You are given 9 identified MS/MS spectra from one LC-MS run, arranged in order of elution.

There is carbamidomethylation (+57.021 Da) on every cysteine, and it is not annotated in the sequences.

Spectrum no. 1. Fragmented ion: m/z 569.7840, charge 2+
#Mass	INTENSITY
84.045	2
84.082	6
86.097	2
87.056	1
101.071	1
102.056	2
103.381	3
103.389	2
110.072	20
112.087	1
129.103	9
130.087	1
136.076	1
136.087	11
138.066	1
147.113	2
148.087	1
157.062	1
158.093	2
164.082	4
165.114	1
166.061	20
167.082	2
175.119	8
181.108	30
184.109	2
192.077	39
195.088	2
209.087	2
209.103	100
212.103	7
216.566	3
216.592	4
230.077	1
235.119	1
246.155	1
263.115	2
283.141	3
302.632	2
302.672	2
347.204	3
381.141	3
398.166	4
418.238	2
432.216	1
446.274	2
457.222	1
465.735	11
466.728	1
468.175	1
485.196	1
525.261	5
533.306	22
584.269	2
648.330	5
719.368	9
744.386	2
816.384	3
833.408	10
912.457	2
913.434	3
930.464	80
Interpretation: AHPNADSVTAR (confidence 99%)
Matched peaks: 175.119: y1, 246.155: y2, 347.204: y3, 446.274: y4, 533.306: y5, 648.330: y6, 719.368: y7, 833.408: y8, 930.464: y9, 465.735: y9 2+, 209.103: b2, 158.093: y1-NH3, 816.384: y8-NH3, 912.457: y9-H2O, 913.434: y9-NH3, 457.222: y9-NH3 2+, 525.261: y10-H2O 2+, 181.108: a2, 184.109: internal PN-CO, 212.103: internal PN, 235.119: internal HP, 283.141: internal PNA, 398.166: internal PNAD, 485.196: internal PNADS, 584.269: internal PNADSV, 87.056: imm(N), 110.072: imm(H), 112.087: imm(R-NH3)

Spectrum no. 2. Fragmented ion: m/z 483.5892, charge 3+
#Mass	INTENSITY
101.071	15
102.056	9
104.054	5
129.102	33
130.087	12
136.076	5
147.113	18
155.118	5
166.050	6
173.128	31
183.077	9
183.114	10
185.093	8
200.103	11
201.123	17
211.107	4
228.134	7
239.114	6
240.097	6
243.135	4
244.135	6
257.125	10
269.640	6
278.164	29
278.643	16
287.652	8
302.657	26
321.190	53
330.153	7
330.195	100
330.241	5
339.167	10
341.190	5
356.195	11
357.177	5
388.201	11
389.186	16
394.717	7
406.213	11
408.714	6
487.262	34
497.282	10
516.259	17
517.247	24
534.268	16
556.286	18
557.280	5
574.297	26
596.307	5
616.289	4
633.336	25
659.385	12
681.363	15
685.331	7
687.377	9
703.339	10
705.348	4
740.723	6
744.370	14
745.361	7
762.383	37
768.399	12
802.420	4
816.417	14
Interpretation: RKSDSIEVQQMK (confidence 99%)
Matched peaks: 147.113: y1, 406.213: y3, 534.268: y4, 633.336: y5, 762.383: y6, 487.262: b4, 244.135: b4 2+, 574.297: b5, 287.652: b5 2+, 687.377: b6, 816.417: b7, 408.714: b7 2+, 129.102: y1-H2O, 130.087: y1-NH3, 388.201: y3-H2O, 389.186: y3-NH3, 516.259: y4-H2O, 517.247: y4-NH3, 744.370: y6-H2O, 745.361: y6-NH3, 556.286: b5-H2O, 278.643: b5-H2O 2+, 659.385: a6, 339.167: internal EVQ-H2O, 356.195: internal VQQ, 357.177: internal EVQ, 101.071: imm(Q), 102.056: imm(E), 104.054: imm(M)

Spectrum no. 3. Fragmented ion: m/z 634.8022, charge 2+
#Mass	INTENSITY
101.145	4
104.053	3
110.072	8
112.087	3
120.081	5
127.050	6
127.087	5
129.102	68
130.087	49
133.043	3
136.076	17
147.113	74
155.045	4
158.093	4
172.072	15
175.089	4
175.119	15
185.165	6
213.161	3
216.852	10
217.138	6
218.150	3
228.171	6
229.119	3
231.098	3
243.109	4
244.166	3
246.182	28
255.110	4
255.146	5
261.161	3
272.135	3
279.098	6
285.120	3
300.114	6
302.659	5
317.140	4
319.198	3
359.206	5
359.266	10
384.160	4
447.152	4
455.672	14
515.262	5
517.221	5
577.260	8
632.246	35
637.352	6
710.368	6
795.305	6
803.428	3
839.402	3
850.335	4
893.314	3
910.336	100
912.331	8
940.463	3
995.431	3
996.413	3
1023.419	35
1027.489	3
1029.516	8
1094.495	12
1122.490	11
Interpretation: CRAEDYDLVK (confidence 99%)
Matched peaks: 147.113: y1, 246.182: y2, 359.266: y3, 637.352: y5, 317.140: b2, 517.221: b4, 632.246: b5, 795.305: b6, 910.336: b7, 455.672: b7 2+, 1023.419: b8, 1122.490: b9, 129.102: y1-H2O, 130.087: y1-NH3, 228.171: y2-H2O, 300.114: b2-NH3, 893.314: b7-NH3, 133.043: a1, 995.431: a8, 1094.495: a9, 185.165: internal LV-CO, 213.161: internal LV, 229.119: internal DL, 279.098: internal DY, 112.087: imm(R-NH3), 136.076: imm(Y)
Likely co-fragmented peptide: GNASTEYDLTAK [z=2] - 172.072: b2, 218.150: y2, 243.109: b3, 319.198: y3, 710.368: y6, 940.463: y8, 1027.489: y9

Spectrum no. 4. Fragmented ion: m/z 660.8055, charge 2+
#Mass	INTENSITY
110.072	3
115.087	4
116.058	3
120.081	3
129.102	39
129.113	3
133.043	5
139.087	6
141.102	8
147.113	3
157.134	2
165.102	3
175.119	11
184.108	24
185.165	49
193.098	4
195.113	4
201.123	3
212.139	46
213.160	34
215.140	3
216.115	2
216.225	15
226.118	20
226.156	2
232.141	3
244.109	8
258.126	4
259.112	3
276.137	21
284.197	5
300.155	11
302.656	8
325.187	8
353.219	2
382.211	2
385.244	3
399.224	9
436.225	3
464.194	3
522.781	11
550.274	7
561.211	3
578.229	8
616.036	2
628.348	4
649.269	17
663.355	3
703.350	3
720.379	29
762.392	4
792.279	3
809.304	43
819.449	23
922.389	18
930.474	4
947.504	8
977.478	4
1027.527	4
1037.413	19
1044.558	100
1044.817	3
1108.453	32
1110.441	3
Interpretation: VLADICANCER (confidence 99%)
Matched peaks: 175.119: y1, 464.194: y3, 578.229: y4, 649.269: y5, 809.304: y6, 922.389: y7, 1037.413: y8, 1108.453: y9, 213.160: b2, 284.197: b3, 399.224: b4, 561.211: y4-NH3, 792.279: y6-NH3, 185.165: a2, 300.155: internal LAD, 129.113: imm(R), 133.043: imm(C(cam))
Likely co-fragmented peptide: M[+15.9949]KPQVGINGFGR [z=2] - 232.141: y2, 276.137: b2, 550.274: y5, 663.355: y6, 720.379: y7, 819.449: y8, 947.504: y9, 1044.558: y10

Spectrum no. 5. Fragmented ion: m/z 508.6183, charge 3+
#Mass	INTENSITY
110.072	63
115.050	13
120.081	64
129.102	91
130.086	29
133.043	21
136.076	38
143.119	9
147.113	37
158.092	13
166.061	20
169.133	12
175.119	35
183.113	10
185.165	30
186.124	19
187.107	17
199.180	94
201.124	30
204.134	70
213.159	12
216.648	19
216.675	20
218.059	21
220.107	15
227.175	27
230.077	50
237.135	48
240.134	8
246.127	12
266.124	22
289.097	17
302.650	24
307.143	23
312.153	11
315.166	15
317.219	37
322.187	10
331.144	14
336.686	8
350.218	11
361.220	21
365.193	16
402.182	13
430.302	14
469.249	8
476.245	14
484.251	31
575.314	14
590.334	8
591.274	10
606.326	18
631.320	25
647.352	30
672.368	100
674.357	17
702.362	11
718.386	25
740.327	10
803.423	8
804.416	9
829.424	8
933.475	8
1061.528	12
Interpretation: LLVHQSQAGCIIGK (confidence 99%)
Matched peaks: 147.113: y1, 204.134: y2, 317.219: y3, 430.302: y4, 590.334: y5, 647.352: y6, 718.386: y7, 933.475: y9, 1061.528: y10, 227.175: b2, 129.102: y1-H2O, 130.086: y1-NH3, 186.124: y2-H2O, 187.107: y2-NH3, 829.424: y8-NH3, 199.180: a2, 289.097: internal AGC, 331.144: internal GCI, 350.218: internal LVH, 365.193: internal VHQ, 402.182: internal AGCI, 110.072: imm(H), 133.043: imm(C(cam))
Likely co-fragmented peptide: GGDLPVDVSR [z=2] - 115.050: b2, 175.119: y1, 230.077: b3, 361.220: y3, 476.245: y4, 575.314: y5, 672.368: y6

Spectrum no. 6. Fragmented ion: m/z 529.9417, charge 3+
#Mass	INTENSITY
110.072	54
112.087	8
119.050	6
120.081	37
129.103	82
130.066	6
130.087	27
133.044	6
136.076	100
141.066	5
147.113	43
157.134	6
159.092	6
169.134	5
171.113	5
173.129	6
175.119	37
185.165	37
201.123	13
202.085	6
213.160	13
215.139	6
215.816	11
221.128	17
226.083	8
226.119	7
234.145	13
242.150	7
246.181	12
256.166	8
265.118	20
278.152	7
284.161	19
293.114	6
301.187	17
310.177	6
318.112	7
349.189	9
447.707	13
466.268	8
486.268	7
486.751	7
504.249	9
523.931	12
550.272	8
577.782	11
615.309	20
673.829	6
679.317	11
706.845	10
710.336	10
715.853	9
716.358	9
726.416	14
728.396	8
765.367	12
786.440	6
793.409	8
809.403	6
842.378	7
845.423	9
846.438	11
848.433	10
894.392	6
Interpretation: HNLEREDIFVTSK (confidence 90%)
Matched peaks: 147.113: y1, 234.145: y2, 447.707: b7 2+, 504.249: b8 2+, 577.782: b9 2+, 129.103: y1-H2O, 130.087: y1-NH3, 110.072: imm(H), 112.087: imm(R-NH3), 120.081: imm(F)

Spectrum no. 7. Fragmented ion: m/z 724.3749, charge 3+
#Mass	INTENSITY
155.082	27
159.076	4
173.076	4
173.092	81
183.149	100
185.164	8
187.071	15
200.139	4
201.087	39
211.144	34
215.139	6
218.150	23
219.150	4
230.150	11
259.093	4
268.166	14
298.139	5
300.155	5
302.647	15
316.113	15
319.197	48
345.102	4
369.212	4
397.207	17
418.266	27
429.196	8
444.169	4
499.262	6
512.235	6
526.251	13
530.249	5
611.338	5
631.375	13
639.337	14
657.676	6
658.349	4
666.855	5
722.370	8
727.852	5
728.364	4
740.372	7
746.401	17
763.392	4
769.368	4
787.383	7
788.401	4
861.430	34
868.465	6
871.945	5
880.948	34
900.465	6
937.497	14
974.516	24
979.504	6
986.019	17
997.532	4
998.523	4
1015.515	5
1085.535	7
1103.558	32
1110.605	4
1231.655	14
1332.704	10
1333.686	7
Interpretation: AEPLGEELTKEIDDNVVTAK (confidence 99%)
Matched peaks: 218.150: y2, 319.197: y3, 418.266: y4, 631.375: y6, 746.401: y7, 861.430: y8, 974.516: y9, 1103.558: y10, 1231.655: y11, 1332.704: y12, 666.855: y12 2+, 880.948: y16 2+, 937.497: y17 2+, 986.019: y18 2+, 657.676: y18 3+, 201.087: b2, 298.139: b3, 200.139: y2-H2O, 871.945: y16-H2O 2+, 173.092: a2, 159.076: internal GE-CO, 183.149: internal PL-CO, 187.071: internal GE, 211.144: internal PL, 215.139: internal LT, 230.150: internal TK, 259.093: internal EE, 268.166: internal PLG, 300.155: internal LGE, 316.113: internal GEE, 345.102: internal DDN, 397.207: internal EPLG, 429.196: internal LGEE, 444.169: internal DDNV, 526.251: internal PLGEE, 639.337: internal PLGEEL

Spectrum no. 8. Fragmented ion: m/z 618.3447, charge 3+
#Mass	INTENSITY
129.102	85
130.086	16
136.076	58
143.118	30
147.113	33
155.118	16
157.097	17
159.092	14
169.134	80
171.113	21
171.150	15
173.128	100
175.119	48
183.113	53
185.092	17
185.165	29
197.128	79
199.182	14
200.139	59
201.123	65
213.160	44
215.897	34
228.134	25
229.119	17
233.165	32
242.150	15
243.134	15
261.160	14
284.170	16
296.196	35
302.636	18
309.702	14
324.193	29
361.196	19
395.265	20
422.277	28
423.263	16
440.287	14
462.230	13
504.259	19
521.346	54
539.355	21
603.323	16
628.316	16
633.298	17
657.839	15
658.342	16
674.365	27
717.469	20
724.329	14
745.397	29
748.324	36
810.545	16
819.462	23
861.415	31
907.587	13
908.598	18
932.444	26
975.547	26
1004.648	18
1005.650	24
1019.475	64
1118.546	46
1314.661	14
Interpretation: QVLVVPVVSALDEYGHK (confidence 99%)
Matched peaks: 147.113: y1, 284.170: y2, 504.259: y4, 633.298: y5, 748.324: y6, 861.415: y7, 932.444: y8, 1019.475: y9, 1118.546: y10, 1314.661: y12, 657.839: y12 2+, 228.134: b2, 440.287: b4, 539.355: b5, 129.102: y1-H2O, 130.086: y1-NH3, 324.193: b3-NH3, 422.277: b4-H2O, 423.263: b4-NH3, 521.346: b5-H2O, 717.469: b7-H2O, 200.139: a2, 296.196: internal VVP, 395.265: internal VVPV, 136.076: imm(Y), 658.342: y12 2+ isotope

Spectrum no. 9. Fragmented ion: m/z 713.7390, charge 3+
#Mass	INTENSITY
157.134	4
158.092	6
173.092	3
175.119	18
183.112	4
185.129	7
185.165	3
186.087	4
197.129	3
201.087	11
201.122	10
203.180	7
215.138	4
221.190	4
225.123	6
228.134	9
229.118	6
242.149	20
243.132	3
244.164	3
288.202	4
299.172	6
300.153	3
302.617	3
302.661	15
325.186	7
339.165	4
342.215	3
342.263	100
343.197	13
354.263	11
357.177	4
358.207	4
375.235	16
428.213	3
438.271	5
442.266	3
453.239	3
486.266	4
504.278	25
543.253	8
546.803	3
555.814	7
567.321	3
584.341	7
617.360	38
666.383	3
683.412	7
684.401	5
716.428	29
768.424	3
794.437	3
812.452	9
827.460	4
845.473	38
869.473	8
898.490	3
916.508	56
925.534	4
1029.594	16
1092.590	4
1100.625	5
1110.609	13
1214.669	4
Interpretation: LQTLQVELNALAEVIESLR (confidence 99%)
Matched peaks: 175.119: y1, 288.202: y2, 375.235: y3, 504.278: y4, 617.360: y5, 716.428: y6, 845.473: y7, 916.508: y8, 1029.594: y9, 1100.625: y10, 1214.669: y11, 242.149: b2, 343.197: b3, 584.341: b5, 683.412: b6, 812.452: b7, 925.534: b8, 1110.609: b10, 158.092: y1-NH3, 358.207: y3-NH3, 486.266: y4-H2O, 827.460: y7-H2O, 898.490: y8-H2O, 225.123: b2-NH3, 325.186: b3-H2O, 438.271: b4-H2O, 666.383: b6-NH3, 794.437: b7-H2O, 157.134: internal AL-CO, 173.092: internal AE-CO, 183.112: internal SL-H2O, 185.129: internal AL, 186.087: internal NA, 197.129: internal TL-H2O, 201.087: internal AE, 201.122: internal SL, 215.138: internal TL, 228.134: internal QV, 229.118: internal VE, 243.132: internal EL, 299.172: internal LNA, 300.153: internal AEV, 339.165: internal QVE-H2O, 357.177: internal QVE, 428.213: internal ELNA, 442.266: internal TLQV

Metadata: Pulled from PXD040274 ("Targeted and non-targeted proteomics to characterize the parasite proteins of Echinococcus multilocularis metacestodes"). The sample was prepared from Echinococcus multilocularis. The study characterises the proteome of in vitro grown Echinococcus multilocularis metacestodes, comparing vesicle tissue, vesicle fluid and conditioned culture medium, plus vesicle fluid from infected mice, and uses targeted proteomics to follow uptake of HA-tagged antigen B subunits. Sample conditions: material: metacestode vesicle tissue; method: nanoLC C18, Q Exactive, data-dependent label-free. The digest was prepared with trypsin. Dissociation method: HCD.